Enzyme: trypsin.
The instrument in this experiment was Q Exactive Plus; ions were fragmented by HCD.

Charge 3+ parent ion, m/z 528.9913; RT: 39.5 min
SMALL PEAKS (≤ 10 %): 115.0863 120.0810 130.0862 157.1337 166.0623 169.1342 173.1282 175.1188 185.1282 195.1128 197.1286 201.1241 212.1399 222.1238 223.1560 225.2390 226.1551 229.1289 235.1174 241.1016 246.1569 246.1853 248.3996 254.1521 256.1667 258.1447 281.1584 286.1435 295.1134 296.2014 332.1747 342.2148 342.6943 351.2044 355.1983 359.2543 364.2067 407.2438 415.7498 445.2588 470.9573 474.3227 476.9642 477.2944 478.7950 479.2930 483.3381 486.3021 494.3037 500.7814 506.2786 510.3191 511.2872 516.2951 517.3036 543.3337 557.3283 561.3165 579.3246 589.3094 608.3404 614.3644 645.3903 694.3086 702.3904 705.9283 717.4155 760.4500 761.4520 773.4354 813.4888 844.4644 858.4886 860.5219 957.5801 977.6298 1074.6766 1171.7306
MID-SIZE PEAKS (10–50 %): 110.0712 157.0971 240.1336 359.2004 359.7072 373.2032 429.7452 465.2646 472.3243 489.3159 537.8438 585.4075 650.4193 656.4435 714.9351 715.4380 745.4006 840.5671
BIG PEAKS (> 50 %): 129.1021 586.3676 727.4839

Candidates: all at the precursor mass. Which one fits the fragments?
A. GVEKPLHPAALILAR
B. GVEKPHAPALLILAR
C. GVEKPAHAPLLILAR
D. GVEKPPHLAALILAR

GVEKPPHLAALILAR (D). The number of matched b and y ions is 21 for A, 16 for B, 16 for C and 27 for D.

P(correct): 0.99
Explained peaks:
- 110.0712: imm. H
- 129.1021: a2
- 157.0971: b2
- 157.1337: int. LA-CO
- 175.1188: y1
- 185.1282: int. LA
- 195.1128: int. PP
- 226.1551: int. KP
- 229.1289: y2-NH3
- 235.1174: int. PH
- 246.1569: y2
- 256.1667: int. LAA
- 258.1447: a3
- 286.1435: b3
- 332.1747: int. PPH
- 342.2148: y3-NH3
- 355.1983: int. EKP
- 373.2032: b7^2
- 429.7452: b8^2
- 445.2588: int. PPHL
- 465.2646: b9^2
- 472.3243: y4
- 476.9642: y13^3
- 477.2944: y13^3 isotope
- 489.3159: y9^2
- 500.7814: b10^2
- 511.2872: b5
- 516.2951: int. PPHLA
- 537.8438: y10^2
- 557.3283: b11^2
- 585.4075: y5
- 586.3676: y11^2
- 608.3404: b6
- 650.4193: y12^2
- 656.4435: y6
- 705.9283: b14^2
- 714.9351: y13^2
- 715.4380: y13^2 isotope
- 727.4839: y7
- 745.4006: b7
- 840.5671: y8
- 858.4886: b8
- 977.6298: y9
- 1074.6766: y10
- 1171.7306: y11